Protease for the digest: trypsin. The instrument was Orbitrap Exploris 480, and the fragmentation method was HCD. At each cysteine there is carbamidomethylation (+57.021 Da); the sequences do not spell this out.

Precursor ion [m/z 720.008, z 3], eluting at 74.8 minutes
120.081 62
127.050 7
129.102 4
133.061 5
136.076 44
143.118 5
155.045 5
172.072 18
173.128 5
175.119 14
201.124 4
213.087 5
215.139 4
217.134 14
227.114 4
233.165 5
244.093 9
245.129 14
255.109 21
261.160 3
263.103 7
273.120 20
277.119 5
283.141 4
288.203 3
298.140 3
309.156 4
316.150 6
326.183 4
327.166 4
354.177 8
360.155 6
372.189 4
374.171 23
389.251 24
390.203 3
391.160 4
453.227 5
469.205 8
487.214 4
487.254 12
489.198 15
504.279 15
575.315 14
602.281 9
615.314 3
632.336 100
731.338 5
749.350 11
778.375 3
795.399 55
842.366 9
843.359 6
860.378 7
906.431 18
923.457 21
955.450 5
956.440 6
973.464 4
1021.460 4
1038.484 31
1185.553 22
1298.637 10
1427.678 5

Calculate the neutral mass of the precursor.
Evaluating 3 × (m/z − 1.00728) gives 2157.002 Da.

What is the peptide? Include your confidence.
GNTVDPFELFDQYGADTLR, probability 0.99

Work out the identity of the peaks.
m/z 175.119: y1
m/z 288.203: y2
m/z 389.251: y3
m/z 504.279: y4
m/z 575.315: y5
m/z 632.336: y6
m/z 795.399: y7
m/z 923.457: y8
m/z 1038.484: y9
m/z 1185.553: y10
m/z 1298.637: y11
m/z 1427.678: y12
m/z 172.072: b2
m/z 273.120: b3
m/z 372.189: b4
m/z 487.214: b5
m/z 731.338: b7
m/z 860.378: b8
m/z 973.464: b9
m/z 487.254: y4-NH3
m/z 615.314: y6-NH3
m/z 778.375: y7-NH3
m/z 906.431: y8-NH3
m/z 453.227: y8-H2O++
m/z 1021.460: y9-NH3
m/z 155.045: b2-NH3
m/z 255.109: b3-H2O
m/z 354.177: b4-H2O
m/z 469.205: b5-H2O
m/z 842.366: b8-H2O
m/z 843.359: b8-NH3
m/z 955.450: b9-H2O
m/z 956.440: b9-NH3
m/z 173.128: TV-CO internal
m/z 201.124: TV internal
m/z 213.087: DP internal
m/z 215.139: TL internal
m/z 217.134: PF-CO internal
m/z 233.165: LF-CO internal
m/z 244.093: DQ internal
m/z 245.129: PF internal
m/z 261.160: LF internal
m/z 263.103: FD internal
m/z 277.119: FE internal
m/z 298.140: TVD-H2O internal
m/z 316.150: TVD internal
m/z 360.155: DPF internal
m/z 374.171: PFE internal
m/z 390.203: FEL internal
m/z 391.160: FDQ internal
m/z 489.198: DPFE internal
m/z 749.350: PFELFD internal
m/z 120.081: immonium F
m/z 136.076: immonium Y

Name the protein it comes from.
Isoleucine--tRNA ligase (ileS, A0A857DG91), residues 595 to 613.

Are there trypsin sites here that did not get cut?
None were missed.